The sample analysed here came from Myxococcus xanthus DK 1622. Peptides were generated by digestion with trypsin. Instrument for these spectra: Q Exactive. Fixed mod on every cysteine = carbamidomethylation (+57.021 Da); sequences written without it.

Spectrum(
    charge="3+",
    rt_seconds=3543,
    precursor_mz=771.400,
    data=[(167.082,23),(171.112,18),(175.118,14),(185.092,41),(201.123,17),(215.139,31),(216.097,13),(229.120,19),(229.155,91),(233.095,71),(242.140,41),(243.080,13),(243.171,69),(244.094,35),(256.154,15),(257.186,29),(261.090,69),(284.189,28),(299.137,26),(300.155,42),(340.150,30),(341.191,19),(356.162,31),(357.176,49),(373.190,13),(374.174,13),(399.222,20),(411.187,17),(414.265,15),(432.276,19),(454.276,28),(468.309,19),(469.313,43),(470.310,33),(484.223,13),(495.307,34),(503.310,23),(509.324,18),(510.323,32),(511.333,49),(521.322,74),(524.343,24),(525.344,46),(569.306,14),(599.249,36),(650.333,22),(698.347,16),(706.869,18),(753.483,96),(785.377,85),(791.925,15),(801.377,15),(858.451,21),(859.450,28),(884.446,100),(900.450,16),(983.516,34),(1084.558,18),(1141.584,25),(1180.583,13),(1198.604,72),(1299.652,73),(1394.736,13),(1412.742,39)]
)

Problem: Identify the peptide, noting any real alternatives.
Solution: EMLQDIAVLTGGTVVSEDLGHK (secure)

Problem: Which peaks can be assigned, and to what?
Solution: {"884.446": "y_8+", "785.377": "y_7+", "1299.652": "y_13+", "1198.604": "y_12+", "233.095": "a_2+", "261.090": "b_2+", "357.176": "LQD internal", "300.155": "DIA internal", "1412.742": "y_14+", "599.249": "b_5-H2O+", "244.094": "QD internal", "983.516": "y_9+", "215.139": "LT internal", "356.162": "b_3-H2O+", "454.276": "y_4+", "1141.584": "y_11+", "650.333": "y_13++", "399.222": "DIAV internal", "229.120": "DI internal", "341.191": "y_3+", "706.869": "y_14++", "171.112": "AV internal", "1084.558": "y_10+", "201.123": "TV internal", "900.450": "b_8+", "698.347": "y_6+", "791.925": "y_16++", "801.377": "b_7+", "569.306": "y_5+", "243.080": "b_2-H2O+", "374.174": "b_3+", "1180.583": "y_12-H2O+", "373.190": "MLQ internal", "1394.736": "y_14-H2O+", "216.097": "TGG internal", "484.223": "b_4-H2O+"}

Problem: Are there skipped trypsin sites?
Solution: Zero.

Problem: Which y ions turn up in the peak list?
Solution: y3, y4, y5, y6, y7, y8, y9, y10, y11, y12, y13, y14 and y16.

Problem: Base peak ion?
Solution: The peak at m/z 884.446 is y_8+: the last 8 residues (VSEDLGHK), charge 1+.